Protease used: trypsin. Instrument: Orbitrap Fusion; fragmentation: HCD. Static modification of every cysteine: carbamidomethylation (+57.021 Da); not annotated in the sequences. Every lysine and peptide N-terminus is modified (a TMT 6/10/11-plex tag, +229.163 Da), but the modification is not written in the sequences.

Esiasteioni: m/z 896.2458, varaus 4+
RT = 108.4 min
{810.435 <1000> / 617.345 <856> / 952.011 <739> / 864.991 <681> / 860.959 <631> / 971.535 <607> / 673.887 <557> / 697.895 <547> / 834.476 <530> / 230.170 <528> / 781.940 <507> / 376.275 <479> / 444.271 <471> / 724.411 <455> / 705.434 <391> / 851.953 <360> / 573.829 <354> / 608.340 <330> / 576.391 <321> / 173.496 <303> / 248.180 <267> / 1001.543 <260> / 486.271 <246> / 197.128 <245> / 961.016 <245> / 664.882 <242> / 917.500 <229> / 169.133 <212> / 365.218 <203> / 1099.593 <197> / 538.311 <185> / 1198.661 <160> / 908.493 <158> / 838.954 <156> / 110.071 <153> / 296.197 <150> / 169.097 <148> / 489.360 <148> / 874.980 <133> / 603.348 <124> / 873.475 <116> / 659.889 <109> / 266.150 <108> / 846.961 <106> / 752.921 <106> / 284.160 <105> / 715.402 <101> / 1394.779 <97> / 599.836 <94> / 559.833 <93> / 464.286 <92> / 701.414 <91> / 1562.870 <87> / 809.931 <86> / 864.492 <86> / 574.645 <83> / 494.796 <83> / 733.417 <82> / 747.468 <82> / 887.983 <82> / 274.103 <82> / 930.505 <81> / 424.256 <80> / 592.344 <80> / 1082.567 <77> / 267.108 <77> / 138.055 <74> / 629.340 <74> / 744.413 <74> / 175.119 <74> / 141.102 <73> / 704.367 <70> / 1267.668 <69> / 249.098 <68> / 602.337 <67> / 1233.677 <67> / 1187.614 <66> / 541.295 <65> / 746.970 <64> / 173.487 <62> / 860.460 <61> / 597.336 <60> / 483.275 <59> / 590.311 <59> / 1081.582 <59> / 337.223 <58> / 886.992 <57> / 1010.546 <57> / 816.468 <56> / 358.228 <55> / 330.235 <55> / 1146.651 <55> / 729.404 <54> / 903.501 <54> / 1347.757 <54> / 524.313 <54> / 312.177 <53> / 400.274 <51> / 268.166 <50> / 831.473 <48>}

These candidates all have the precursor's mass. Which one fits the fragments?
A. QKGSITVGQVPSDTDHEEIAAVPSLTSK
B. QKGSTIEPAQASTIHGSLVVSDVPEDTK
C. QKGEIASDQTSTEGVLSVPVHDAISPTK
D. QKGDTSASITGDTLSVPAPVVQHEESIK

Option D, QKGDTSASITGDTLSVPAPVVQHEESIK.

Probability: 0.99
Fragment annotation: H immonium at 110.071; PA-CO internal at 141.102; PA internal at 169.097; VP-CO internal at 169.133; VP internal at 197.128; whole tag at 230.170; HE-H2O internal at 249.098; PAP internal at 266.150; HE internal at 267.108; VPA internal at 268.166; GDT internal at 274.103; SVP internal at 284.160; PVV internal at 296.197; a1 at 330.235; b1 at 358.228; VPAP internal at 365.218; y1 at 376.275; PVVQ internal at 424.256; b4^2 at 444.271; PAPVV internal at 464.286; y6^2 at 486.271; y2 at 489.360; b5^2 at 494.796; b6^2 at 538.311; y7-H2O^2 at 541.295; b7^2 at 573.829; y3 at 576.391; PAPVVQ internal at 592.344; y8^2 at 599.836; b8-H2O^2 at 608.340; b8^2 at 617.345; b9-H2O^2 at 664.882; b9^2 at 673.887; y10^2 at 697.895; y4 at 705.434; b10-H2O^2 at 715.402; b10^2 at 724.411; y11^2 at 733.417; b11-NH3^2 at 744.413; b11^2 at 752.921; y12^2 at 781.940; b12^2 at 810.435; y5-H2O at 816.468; y13^2 at 831.473; y5 at 834.476; b13-H2O^2 at 851.953; b13^2 at 860.959; b14-H2O^2 at 908.493; b14^2 at 917.500; b15-H2O^2 at 952.011; b15^2 at 961.016; y6 at 971.535; b16-H2O^2 at 1001.543; b16^2 at 1010.546; y7-H2O at 1081.582; y7-NH3 at 1082.567; y7 at 1099.593; b7 at 1146.651; y8 at 1198.661; b8 at 1233.677; y10 at 1394.779; y12 at 1562.870